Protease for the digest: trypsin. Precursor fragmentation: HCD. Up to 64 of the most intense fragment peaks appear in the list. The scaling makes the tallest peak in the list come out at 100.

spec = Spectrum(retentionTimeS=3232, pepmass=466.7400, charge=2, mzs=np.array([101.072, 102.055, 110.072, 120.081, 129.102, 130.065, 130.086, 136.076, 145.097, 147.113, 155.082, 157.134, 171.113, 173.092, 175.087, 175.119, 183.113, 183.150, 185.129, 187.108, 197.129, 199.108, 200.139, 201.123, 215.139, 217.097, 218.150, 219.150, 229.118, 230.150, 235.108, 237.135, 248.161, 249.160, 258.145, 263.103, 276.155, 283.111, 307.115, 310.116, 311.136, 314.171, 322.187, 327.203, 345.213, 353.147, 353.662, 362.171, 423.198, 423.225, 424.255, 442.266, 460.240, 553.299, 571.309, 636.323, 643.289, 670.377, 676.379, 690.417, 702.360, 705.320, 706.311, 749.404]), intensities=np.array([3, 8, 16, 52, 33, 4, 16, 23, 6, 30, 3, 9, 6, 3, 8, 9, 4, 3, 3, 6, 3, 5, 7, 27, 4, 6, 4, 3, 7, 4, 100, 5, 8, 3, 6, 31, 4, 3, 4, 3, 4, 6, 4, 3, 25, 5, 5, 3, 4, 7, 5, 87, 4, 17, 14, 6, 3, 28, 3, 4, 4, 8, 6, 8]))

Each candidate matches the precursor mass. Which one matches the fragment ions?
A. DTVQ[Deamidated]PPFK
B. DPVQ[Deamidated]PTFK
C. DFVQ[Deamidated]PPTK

Answer: C
b and y ions that find a matching peak: 1 for A, 1 for B and 8 for C.

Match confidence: very strong
Identified fragments: 235.11 (a2); 442.27 (y4); 120.08 (Imm-F); 129.10 (y1-H2O); 263.10 (b2); 147.11 (y1); 670.38 (y6); 201.12 (int(VQ[Deamidated]-CO)); 345.21 (y3); 553.30 (y5-H2O); 130.09 (y1-NH3); 571.31 (y5); 248.16 (y2); 229.12 (int(VQ[Deamidated])); 423.23 (int(VQ[Deamidated]PP)); 171.11 (int(PT-CO)); 424.26 (y4-H2O); 199.11 (int(PT)); 230.15 (y2-H2O); 327.20 (y3-H2O); 362.17 (b3)